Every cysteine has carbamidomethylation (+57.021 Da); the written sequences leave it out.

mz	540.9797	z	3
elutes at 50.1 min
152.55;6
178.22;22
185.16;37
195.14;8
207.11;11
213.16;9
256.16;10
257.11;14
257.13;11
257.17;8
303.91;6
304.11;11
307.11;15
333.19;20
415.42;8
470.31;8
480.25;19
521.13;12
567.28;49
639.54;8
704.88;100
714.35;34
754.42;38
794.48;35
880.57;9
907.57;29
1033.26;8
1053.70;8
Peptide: IVTRPLGGLFSFGTR
Match confidence: confident
PTMs: none
Molecular formula: C75H121N21O19
Theoretical neutral mass: 1619.9148 Da
Intensity explained: 68%
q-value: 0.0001
Annotated peaks:
185.16: a2
213.16: b2
333.19: y3
470.31: b4
480.25: y4
567.28: y5
704.88: y13^2+
714.35: y6
754.42: y14^2+
794.48: b8
907.57: b9

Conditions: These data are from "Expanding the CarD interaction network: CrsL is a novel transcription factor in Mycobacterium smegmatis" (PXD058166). Biological source: Mycolicibacterium smegmatis. Sample conditions: material: cells; genotype: ApeB-FLAG; treatment: anhydrotetracycline induction; dose: 10 ng/mL anhydrotetracycline; time: stationary phase (24 h); medium: Middlebrook 7H9 with 0.2% glycerol and 0.05% Tween 80; extract: anti-FLAG immunoprecipitation eluate. Digestion of the proteins employed trypsin. How were the spectra acquired? On Orbitrap Fusion Lumos, using HCD.